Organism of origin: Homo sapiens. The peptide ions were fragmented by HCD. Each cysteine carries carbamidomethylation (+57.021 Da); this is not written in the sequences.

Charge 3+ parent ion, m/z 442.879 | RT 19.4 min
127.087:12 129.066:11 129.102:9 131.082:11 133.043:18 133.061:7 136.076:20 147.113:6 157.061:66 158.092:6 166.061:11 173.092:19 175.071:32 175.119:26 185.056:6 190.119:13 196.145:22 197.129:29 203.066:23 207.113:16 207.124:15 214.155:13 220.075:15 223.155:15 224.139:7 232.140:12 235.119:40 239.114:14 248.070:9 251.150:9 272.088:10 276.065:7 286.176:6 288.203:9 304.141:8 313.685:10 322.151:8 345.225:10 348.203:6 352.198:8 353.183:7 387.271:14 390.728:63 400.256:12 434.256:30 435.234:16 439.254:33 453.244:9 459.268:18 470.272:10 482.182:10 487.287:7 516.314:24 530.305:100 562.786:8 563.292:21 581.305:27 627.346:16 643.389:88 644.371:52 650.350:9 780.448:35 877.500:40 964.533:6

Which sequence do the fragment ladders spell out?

The precursor appears at m/z 442.879 with charge 3+; its neutral mass is 1325.615 Da.

Beginning at water plus a proton (19.018), read the y ions from the C-terminus:
y1 175.119: +156.101 = R
y2 232.140: +57.021 = G
y3 345.225: +113.085 = L/I
y4 459.268: +114.043 = N
y5 530.305: +71.037 = A
y6 643.389: +113.084 = L/I
y7 780.448: +137.059 = H
y8 877.500: +97.052 = P
y9 964.533: +87.033 = S
Last y -> MH+ (whole peptide): 362.09 = a gap, left open

What the steps support is {362.09}SPHLANLGR; they leave the rest open. Any L could be I.

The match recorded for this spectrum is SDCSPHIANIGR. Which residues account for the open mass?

Gap 362.09 -> SDC(cam) (362.090)
Its calculated mass is 1325.615 Da, and the precursor gives 1325.615.

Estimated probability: 0.99
Fragment annotation:
- 530.305: y5
- 643.389: y6
- 390.728: y7^2+
- 235.119: internal PH
- 877.500: y8
- 780.448: y7
- 439.254: y8^2+
- 175.071: a2
- 175.119: y1
- 203.066: b2
- 459.268: y4
- 133.043: C(cam) immonium
- 435.234: internal SPHI
- 207.124: internal PH-CO
- 220.075: internal CS-CO
- 223.155: internal HI-CO
- 232.140: y2
- 345.225: y3
- 313.685: y6-NH3^2+
- 482.182: internal CSPH
- 248.070: internal CS
- 251.150: internal HI
- 562.786: y10^2+
- 322.151: internal SPH
- 304.141: internal SPH-H2O
- 276.065: internal DC
- 964.533: y9
- 158.092: y1-NH3
- 348.203: internal PHI
- 185.056: b2-H2O